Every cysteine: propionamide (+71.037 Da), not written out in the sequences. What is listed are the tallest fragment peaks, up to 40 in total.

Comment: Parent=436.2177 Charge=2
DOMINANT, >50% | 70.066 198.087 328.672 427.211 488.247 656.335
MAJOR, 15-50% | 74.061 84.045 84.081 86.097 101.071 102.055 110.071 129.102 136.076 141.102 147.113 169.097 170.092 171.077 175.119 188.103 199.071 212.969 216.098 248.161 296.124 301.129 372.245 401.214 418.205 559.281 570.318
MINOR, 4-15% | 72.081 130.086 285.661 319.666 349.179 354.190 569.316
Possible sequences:
- QSPASPER - 0.99
Monoisotopic mass: 870.4195 Da | Intensity explained: 59% | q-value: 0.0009 | Neutral mass: 870.421 Da
What each peak is:
- imm(P), 70.066
- imm(E-H2O), 84.045
- a1, 101.071
- imm(E), 102.055
- int(PA-CO), 141.102
- int(PA), 169.097
- y1, 175.119
- a2, 188.103
- b2-H2O, 198.087
- b2-NH3, 199.071
- b2, 216.098
- b3-NH3, 296.124
- y6-H2O^2, 319.666
- y6^2, 328.672
- y3, 401.214
- prec-H2O^2, 427.211
- y4, 488.247
- y5, 559.281
- y6, 656.335

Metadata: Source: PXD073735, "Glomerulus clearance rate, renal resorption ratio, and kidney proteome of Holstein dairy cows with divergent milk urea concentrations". The sample under study is from Bos taurus. Sample conditions: strain: German Holstein; material: kidney cortex and medulla; medium: total mixed ration, 15% crude protein. Proteolysis: trypsin. Instrument: Q Exactive HF.